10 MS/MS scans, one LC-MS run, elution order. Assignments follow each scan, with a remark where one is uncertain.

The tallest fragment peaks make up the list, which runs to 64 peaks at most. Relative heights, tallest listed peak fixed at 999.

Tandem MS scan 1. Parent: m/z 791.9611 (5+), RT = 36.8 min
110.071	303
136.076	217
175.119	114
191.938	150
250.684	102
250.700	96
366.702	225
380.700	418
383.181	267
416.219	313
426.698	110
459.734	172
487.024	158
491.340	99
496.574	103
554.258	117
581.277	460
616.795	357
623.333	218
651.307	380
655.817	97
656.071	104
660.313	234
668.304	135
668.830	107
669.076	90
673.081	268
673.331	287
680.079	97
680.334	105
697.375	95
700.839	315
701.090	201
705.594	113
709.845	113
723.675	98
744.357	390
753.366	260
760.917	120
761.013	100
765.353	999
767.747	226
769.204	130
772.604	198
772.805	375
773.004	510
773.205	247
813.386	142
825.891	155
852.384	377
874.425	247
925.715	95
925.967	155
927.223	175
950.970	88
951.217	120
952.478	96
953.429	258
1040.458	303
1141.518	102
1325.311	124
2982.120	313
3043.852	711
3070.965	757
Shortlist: {"(tmtpro)-SGSSHASQDASVSY(ph)PQHHVGNLSPTSTSPNSYER": "very weak, 35%", "(tmtpro)-SGSSHASQDASVS(ph)YPQHHVGNLSPTSTSPNSYER": "very weak, 30%", "(tmtpro)-SGSSHASQDASVSYPQHHVGNLS(ph)PTSTSPNSYER": "very weak, 20%", "(tmtpro)-SGSSHASQDAS(ph)VSYPQHHVGNLSPTSTSPNSYER": "very weak, 10%"}
Fragment annotation, assuming the first: 765.353 = y6; 581.277 = b9(2+); 380.700 = b5(2+); 744.357 = b13-H2O(2+); 651.307 = b11-H2O(2+); 852.384 = y7; 616.795 = b10(2+); 700.839 = b12-H2O(2+); 416.219 = b6(2+); 110.071 = H immonium; 1040.458 = y9; 383.181 = y6(2+); 753.366 = b13(2+); 953.429 = y8; 660.313 = b11(2+); 623.333 = b4; 136.076 = Y immonium; 459.734 = b7(2+); 668.304 = y5; 554.258 = y4; 175.119 = y1; 709.845 = b12(2+); 426.698 = y7(2+); 1141.518 = y10

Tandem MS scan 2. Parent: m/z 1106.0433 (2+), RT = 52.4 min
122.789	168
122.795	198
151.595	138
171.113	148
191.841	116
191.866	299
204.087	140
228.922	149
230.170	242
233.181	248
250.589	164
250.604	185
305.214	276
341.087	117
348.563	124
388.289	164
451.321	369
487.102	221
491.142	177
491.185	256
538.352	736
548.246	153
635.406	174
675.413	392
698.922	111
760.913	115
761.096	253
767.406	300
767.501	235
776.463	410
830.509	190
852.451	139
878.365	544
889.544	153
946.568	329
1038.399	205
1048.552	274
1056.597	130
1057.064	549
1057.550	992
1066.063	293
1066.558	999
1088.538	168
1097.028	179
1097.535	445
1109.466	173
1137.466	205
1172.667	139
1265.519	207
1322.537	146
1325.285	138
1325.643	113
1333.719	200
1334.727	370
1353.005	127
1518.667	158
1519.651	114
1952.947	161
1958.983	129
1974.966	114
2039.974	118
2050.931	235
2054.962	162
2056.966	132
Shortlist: {"(tmtpro)-Y(ph)NTDC(cam)VQGLTHSK(tmtpro)": "very strong, 99%"}
Fragment annotation: 538.352 = y2; 1057.064 = parent-H3PO4(2+); 878.365 = b4; 1097.535 = parent-NH3(2+); 776.463 = y4; 675.413 = y3; 451.321 = y1; 946.568 = y6; 305.214 = tag ion; 1265.519 = b7; 1137.466 = b6; 1038.399 = b5; 1333.719 = y9; 1097.028 = parent-H2O(2+); 1109.466 = a6; 1518.667 = b10-H2O; 548.246 = b1; 889.544 = y5; 1322.537 = b8; 1519.651 = b10-NH3

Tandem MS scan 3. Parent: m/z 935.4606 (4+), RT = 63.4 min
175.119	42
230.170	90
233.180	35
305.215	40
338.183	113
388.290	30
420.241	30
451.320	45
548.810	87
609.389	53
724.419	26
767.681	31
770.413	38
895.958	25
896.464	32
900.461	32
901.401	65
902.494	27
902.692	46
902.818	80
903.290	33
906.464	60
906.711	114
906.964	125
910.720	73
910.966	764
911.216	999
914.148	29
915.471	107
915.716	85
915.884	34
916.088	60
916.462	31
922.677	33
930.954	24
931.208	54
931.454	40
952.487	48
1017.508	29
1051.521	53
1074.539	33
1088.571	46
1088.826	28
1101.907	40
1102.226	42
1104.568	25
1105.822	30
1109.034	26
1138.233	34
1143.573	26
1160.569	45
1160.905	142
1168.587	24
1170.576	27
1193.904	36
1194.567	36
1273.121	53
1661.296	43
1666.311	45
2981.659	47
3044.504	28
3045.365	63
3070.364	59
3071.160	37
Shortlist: {"(tmtpro)-DK(tmtpro)EDTQVDS(ph)EARPMK(tmtpro)DETFGEYR": "strong, 90%"}
Fragment annotation: 911.216 = parent-H3PO4(4+)+i; 910.966 = parent-H3PO4(4+); 338.183 = y2; 548.810 = b4(2+); 901.401 = y7; 931.208 = parent-NH3(4+); 1051.521 = y15-H3PO4(2+); 1273.121 = y19-H3PO4(2+); 952.487 = y13(2+); 175.119 = y1; 305.215 = tag ion; 931.454 = parent-NH3(4+)+i; 770.413 = b8(2+); 420.241 = b1; 1109.034 = y16-H3PO4(2+); 930.954 = parent-H2O(4+)

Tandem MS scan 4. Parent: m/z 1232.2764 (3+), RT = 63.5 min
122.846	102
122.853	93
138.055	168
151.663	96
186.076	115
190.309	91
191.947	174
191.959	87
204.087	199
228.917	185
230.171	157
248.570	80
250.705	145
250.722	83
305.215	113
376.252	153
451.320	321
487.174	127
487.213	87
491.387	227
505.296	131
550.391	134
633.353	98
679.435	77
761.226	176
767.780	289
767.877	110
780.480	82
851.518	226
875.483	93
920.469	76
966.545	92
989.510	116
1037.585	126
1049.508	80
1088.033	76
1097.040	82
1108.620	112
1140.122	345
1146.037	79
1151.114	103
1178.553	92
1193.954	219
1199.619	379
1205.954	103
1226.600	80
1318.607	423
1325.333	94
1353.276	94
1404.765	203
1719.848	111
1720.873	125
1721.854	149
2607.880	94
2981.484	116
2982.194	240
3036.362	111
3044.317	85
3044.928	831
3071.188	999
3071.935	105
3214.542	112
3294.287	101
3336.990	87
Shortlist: {"(tmtpro)-AEGAGTEEEGT(ph)PK(tmtpro)ESEPQAAADATEVK(tmtpro)": "very strong, 98%"}
Fragment annotation: 1318.607 = b11-H3PO4; 1199.619 = parent-H3PO4(3+); 1140.122 = y16(2+); 451.320 = y1; 851.518 = y5; 1404.765 = y11; 376.252 = b1; 550.391 = y2; 505.296 = b2; 1037.585 = y7; 305.215 = tag ion; 1108.620 = y8; 633.353 = b4; 875.483 = int. PK(tmtpro)ESE; 1178.553 = b9; 966.545 = y6; 1097.040 = b16-H3PO4(2+); 780.480 = y4; 1226.600 = parent-NH3(3+); 1049.508 = b8; 1146.037 = b16(2+); 679.435 = y3; 920.469 = b7

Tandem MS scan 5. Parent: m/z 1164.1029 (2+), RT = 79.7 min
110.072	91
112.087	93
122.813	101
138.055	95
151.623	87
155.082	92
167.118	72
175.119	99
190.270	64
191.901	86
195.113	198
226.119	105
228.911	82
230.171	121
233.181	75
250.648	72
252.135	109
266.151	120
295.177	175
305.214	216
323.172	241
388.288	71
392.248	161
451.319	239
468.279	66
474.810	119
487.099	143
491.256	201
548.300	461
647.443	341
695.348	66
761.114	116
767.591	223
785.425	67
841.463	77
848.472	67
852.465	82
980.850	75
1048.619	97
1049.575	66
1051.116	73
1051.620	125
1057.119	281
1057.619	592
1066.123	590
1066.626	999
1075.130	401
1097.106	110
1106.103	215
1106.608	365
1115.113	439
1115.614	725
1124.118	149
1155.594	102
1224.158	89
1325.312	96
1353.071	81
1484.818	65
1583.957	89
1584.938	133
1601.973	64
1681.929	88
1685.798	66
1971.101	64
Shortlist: {"(tmtpro)-SSS(ph)PVTELTARS(ph)PVK(tmtpro)": "moderate, 65%", "(tmtpro)-SSS(ph)PVT(ph)ELTARSPVK(tmtpro)": "very weak, 15%", "(tmtpro)-SSS(ph)PVTELT(ph)ARSPVK(tmtpro)": "very weak, 5%", "none of these": "very weak, 15%"}
Fragment annotation, assuming the first: 1115.614 = parent-H3PO4(2+)+i; 548.300 = b3-H3PO4; 1115.113 = parent-H3PO4(2+); 647.443 = y3; 451.319 = y1; 305.214 = tag ion; 392.248 = b1; 1155.594 = parent-NH3(2+); 112.087 = R-NH3 immonium; 1583.957 = y12-H3PO4; 1681.929 = y12; 841.463 = y12(2+)

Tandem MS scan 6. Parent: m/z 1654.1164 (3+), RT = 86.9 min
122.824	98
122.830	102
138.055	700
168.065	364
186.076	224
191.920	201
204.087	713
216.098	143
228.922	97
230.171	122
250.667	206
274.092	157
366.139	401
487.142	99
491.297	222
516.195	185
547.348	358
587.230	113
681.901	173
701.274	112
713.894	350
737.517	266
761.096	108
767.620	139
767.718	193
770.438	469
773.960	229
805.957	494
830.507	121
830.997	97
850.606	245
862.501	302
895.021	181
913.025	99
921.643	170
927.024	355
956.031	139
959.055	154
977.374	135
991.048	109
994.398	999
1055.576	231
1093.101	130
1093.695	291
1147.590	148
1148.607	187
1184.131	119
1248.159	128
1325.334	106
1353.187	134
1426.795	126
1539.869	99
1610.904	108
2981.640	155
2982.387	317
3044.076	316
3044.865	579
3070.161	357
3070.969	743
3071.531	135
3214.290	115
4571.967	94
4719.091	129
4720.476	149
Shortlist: {"(tmtpro)-K(tmtpro)LAGDM(ox)GELALEGAEGQAEGST(ph)PDK(tmtpro)EASSQPESSDANTSS": "very weak, 30%", "(tmtpro)-K(tmtpro)LAGDM(ox)GELALEGAEGQAEGSTPDK(tmtpro)EAS(ph)SQPESSDANTSS": "very weak, 25%", "(tmtpro)-K(tmtpro)LAGDM(ox)GELALEGAEGQAEGS(ph)TPDK(tmtpro)EASSQPESSDANTSS": "very weak, 15%", "(tmtpro)-K(tmtpro)LAGDM(ox)GELALEGAEGQAEGSTPDK(tmtpro)EASS(ph)QPESSDANTSS": "very weak, 15%"}
Fragment annotation, assuming the first: 994.398 = y10; 805.957 = b10(2+); 770.438 = b9(2+); 547.348 = b5(2+); 927.024 = b12(2+); 713.894 = b8(2+); 862.501 = b11(2+); 1093.695 = b5; 737.517 = b1; 850.606 = b2; 1055.576 = b15(2+); 516.195 = int. PESSD; 921.643 = b3; 977.374 = y10-NH3; 1248.159 = b19(2+); 1426.795 = b8; 587.230 = int. PESSDA; 991.048 = b14(2+); 1610.904 = b10; 1539.869 = b9

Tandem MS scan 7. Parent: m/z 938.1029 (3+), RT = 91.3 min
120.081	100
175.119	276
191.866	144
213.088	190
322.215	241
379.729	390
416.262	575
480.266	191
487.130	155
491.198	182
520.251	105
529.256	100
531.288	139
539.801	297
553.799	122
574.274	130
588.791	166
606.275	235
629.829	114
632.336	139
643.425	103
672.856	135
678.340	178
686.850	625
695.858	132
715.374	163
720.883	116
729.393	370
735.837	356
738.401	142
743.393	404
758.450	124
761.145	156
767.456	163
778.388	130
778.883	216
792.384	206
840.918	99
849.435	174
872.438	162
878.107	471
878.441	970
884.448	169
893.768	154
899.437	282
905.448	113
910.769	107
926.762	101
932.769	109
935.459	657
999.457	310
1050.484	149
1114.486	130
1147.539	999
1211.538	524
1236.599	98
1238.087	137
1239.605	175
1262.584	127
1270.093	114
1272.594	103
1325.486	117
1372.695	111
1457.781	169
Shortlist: {"(tmtpro)-RVSVC(cam)AETFNPDEEEEDNDPR": "very weak, 35%", "(tmtpro)-PSSC(cam)SHAM(ox)YNIMK(tmtpro)C(cam)C(cam)WR": "very weak, 15%", "none of these": "weak, 50%"}
Fragment annotation, assuming the first: 175.119 = y1; 480.266 = b6-H2O(2+); 553.799 = b7(2+); 905.448 = b13(2+); 120.081 = F immonium; 840.918 = b12(2+)

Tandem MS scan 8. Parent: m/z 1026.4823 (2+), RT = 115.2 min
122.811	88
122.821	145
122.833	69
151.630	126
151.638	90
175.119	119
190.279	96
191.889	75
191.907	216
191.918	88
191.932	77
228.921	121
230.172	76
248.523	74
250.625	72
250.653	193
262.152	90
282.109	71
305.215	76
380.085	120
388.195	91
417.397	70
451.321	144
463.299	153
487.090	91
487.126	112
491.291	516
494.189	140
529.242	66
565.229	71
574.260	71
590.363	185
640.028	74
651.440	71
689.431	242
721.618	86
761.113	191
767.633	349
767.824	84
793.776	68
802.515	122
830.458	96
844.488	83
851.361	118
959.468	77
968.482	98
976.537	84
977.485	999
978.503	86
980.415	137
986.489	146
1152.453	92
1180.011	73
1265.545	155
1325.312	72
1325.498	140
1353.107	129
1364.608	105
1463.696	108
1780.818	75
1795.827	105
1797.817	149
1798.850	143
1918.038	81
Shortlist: {"(tmtpro)-WVVIGDENYGEGS(ph)SR": "weak, 55%", "none of these": "weak, 45%"}
Fragment annotation: 977.485 = parent-H3PO4(2+); 491.291 = b1; 689.431 = b3; 590.363 = b2; 1265.545 = y12-H3PO4; 463.299 = a1; 980.415 = y9-H3PO4; 802.515 = b4; 175.119 = y1; 851.361 = y8-H3PO4; 1364.608 = y13-H3PO4; 1152.453 = y11-H3PO4; 388.195 = y4-H3PO4; 262.152 = y2; 305.215 = tag ion; 574.260 = y6-H3PO4

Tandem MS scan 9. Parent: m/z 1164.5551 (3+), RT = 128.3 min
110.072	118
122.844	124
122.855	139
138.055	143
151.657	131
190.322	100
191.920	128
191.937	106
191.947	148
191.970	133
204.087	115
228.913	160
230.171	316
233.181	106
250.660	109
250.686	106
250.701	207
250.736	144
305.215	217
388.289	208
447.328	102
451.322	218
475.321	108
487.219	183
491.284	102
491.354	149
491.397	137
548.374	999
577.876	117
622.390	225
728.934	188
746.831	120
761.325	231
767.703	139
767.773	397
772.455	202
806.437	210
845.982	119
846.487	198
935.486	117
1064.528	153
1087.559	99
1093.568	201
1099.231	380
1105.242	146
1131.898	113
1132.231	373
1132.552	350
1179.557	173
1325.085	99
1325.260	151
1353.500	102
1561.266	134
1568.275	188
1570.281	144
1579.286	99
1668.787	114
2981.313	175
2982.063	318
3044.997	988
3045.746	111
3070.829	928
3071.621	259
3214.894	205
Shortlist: {"(tmtpro)-GLFS(ph)DEEDS(ph)EDLFSSQSSSK(tmtpro)PK(tmtpro)": "strong, 95%"}
Fragment annotation: 548.374 = y2; 1132.231 = parent-H3PO4(3+)+i; 622.390 = b3; 451.322 = y1; 305.215 = tag ion; 806.437 = b5-H3PO4; 772.455 = y9(2+); 846.487 = y10(2+)+i; 728.934 = y8(2+); 1179.557 = b8-H3PO4; 1064.528 = b7-H3PO4; 845.982 = y10(2+); 577.876 = y5(2+); 935.486 = b6-H3PO4; 1131.898 = parent-H3PO4(3+); 475.321 = b2; 447.328 = a2

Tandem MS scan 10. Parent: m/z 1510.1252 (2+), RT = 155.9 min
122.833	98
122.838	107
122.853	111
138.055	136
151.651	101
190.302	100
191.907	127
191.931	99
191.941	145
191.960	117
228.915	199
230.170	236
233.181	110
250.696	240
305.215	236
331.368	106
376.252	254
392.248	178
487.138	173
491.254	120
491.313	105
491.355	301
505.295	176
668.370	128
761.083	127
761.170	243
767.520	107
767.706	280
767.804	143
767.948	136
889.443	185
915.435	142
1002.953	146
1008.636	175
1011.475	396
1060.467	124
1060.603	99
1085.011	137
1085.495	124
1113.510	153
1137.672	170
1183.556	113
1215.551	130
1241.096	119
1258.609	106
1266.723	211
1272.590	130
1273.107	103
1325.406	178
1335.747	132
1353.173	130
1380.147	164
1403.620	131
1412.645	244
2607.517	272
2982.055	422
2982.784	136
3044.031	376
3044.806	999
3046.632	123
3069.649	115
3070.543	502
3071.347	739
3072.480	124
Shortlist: {"(tmtpro)-AEAK(tmtpro)EES(ph)EES(ph)DEDM(ox)GFGLFD": "strong, 90%"}
Fragment annotation: 376.252 = b1; 305.215 = tag ion; 1266.723 = b6; 505.295 = b2; 1008.636 = b4; 1137.672 = b5; 1002.953 = b12-H3PO4(2+); 1335.747 = b7-H3PO4; 1060.467 = b13-H3PO4(2+)

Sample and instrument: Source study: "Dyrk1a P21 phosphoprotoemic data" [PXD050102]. Species of origin: Mus musculus. The study characterises knock-in mice carrying a human autism-linked Dyrk1a frameshift mutation (I48K) and tests whether early chronic lithium treatment rescues their phenotypes. Whole-brain phospho-proteomes were compared between wild-type and mutant mice, vehicle- or lithium-treated, at postnatal day 21. Only two fraction runs are deposited, so each run likely holds several conditions. The sample: material: whole brain; time: postnatal day 21; extract: phosphopeptide immunoaffinity enrichment. The protein sample was treated with trypsin for digestion. Spectra were recorded on Orbitrap Fusion using HCD fragmentation.